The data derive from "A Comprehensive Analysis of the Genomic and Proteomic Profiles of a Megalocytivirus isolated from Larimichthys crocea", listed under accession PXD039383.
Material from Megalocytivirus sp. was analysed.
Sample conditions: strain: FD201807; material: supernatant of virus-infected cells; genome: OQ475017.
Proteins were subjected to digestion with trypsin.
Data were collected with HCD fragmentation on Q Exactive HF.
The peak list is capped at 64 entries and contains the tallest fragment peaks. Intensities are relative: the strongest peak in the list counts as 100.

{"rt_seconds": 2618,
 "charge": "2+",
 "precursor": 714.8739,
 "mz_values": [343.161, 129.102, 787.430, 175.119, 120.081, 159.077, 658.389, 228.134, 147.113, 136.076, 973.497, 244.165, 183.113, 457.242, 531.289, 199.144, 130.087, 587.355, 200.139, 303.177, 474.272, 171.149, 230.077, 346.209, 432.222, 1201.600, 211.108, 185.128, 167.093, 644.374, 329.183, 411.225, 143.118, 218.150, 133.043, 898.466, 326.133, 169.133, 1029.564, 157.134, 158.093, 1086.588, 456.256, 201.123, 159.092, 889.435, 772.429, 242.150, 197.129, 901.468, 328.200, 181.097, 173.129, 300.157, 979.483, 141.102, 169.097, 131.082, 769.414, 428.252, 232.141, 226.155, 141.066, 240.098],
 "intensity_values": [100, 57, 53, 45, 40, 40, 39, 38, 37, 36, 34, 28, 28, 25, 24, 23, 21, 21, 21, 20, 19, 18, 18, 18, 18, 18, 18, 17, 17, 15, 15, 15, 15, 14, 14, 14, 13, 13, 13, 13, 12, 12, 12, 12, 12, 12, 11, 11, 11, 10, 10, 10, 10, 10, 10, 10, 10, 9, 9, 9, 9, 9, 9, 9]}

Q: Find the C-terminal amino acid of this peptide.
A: K = lysine.

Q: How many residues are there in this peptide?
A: A total of 12 residues.

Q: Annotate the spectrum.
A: {"y1-H2O+": 129.102, "y1-NH3+": 130.087, "y1+": 147.113, "AL-CO internal": 157.134, "AL internal": 185.128, "a2+": 200.139, "y2-NH3+": 201.123, "b2-NH3+": 211.108, "y2+": 218.150, "b2+": 228.134, "ND internal": 230.077, "LQ internal": 242.150, "LE[Carbamidomethyl] internal": 300.157, "b3-NH3+": 326.133, "y3-H2O+": 328.200, "y3-NH3+": 329.183, "b3+": 343.161, "y3+": 346.209, "y4-H2O+": 456.256, "y4-NH3+": 457.242, "y4+": 474.272, "y5+": 587.355, "y6+": 658.389, "y7-H2O+": 769.414, "y7+": 787.430, "y8+": 973.497, "y9+": 1086.588, "y10+": 1201.600}

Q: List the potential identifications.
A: LNDLE[Carbamidomethyl]EALQQAK
Probability correct: 90%

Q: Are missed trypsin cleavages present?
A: No.

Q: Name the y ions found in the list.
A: y1, y2, y3, y4, y5, y6, y7, y8, y9 and y10.

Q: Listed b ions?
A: b2 and b3.